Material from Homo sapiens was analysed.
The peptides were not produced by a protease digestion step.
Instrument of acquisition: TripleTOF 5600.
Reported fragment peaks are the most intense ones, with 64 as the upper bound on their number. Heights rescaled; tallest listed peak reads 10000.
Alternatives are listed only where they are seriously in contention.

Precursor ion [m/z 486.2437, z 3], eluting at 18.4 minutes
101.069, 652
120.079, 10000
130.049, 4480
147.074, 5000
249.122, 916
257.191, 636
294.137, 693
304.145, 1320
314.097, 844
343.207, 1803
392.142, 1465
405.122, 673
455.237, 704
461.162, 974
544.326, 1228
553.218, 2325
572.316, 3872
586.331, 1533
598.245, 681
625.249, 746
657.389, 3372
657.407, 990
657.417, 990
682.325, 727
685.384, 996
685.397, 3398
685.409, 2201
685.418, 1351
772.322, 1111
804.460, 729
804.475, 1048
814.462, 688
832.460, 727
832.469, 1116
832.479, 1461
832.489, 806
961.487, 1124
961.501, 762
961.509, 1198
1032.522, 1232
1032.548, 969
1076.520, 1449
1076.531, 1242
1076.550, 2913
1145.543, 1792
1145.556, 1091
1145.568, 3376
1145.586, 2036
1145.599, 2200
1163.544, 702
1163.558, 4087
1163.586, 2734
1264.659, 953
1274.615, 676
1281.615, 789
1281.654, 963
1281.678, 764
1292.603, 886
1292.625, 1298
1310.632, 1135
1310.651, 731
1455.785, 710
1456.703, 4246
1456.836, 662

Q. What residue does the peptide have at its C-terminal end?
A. It is glutamine (Q).

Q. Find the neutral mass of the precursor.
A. 1455.709 Da, from (m/z − 1.00728) × 3.

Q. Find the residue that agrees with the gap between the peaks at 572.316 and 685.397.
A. Subtraction gives 113.081, which matches the residue mass of leucine or isoleucine (L/I) (113.084).

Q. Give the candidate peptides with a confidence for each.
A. VSRQTLFEDSFQ [0.99]

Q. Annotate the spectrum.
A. 147.07 is y1; 294.14 is y2; 625.25 is y5; 772.32 is y6; 343.21 is b3; 572.32 is b5; 685.40 is b6; 832.47 is b7; 961.51 is b8; 1076.53 is b9; 1163.56 is b10; 1310.63 is b11; 130.05 is y1-NH3; 814.46 is b7-H2O; 1145.56 is b10-H2O; 1292.63 is b11-H2O; 544.33 is a5; 657.41 is a6; 804.48 is a7; 1456.70 is precursor; 392.14 is int FED; 101.07 is imm. Q; 120.08 is imm. F

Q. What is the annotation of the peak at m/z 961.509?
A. For m/z 961.509, the assignment is b8: the first 8 residues (VSRQTLFE), charge 1+.